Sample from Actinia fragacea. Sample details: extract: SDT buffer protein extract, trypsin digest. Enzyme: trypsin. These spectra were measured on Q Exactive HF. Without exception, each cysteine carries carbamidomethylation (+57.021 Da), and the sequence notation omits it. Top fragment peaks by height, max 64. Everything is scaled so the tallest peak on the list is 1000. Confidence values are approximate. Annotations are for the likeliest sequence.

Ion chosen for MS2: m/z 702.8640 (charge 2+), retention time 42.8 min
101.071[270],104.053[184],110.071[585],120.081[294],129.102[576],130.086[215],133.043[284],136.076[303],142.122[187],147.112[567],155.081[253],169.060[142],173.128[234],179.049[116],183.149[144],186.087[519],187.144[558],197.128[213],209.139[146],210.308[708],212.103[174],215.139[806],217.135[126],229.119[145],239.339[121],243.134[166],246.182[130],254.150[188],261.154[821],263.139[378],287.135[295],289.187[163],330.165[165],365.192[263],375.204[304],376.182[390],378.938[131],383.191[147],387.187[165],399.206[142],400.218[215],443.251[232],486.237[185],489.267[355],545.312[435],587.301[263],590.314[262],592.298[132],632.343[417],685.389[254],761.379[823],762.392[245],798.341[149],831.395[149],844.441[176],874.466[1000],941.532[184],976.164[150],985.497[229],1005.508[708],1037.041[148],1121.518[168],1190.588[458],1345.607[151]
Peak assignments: 147.11 (y1 +K), 246.18 (y2 +V), 545.31 (y5 +PAM), 632.34 (y6 +S), 761.38 (y7 +E), 874.47 (y8 +L), 1005.51 (y9 +M), 1190.59 (y11 +GQ), 215.14 (b2 +LT), 400.22 (b4 +GQ), 129.10 (y1-H2O), 130.09 (y1-NH3), 197.13 (b2-H2O), 254.15 (b3-H2O), 383.19 (b4-NH3), 187.14 (a2), 287.14 (internal TGQ), 330.17 (internal LES), 399.21 (internal PAMV), 101.07 (Imm-Q), 104.05 (Imm-M)
Proposed sequence: LTGQMLESPAMVK
Chance of being right: 99%
Elemental formula: C60H105N15O19S2; Calculated monoisotopic mass: 1403.7153 Da; Error: -1.3 ppm; From protein: Protein LONG AFTER FAR-RED 3-like (LOC116297822, A0A6P8I2F3); Stretches of unproven order: L1-T2, G3-Q4, P9-M11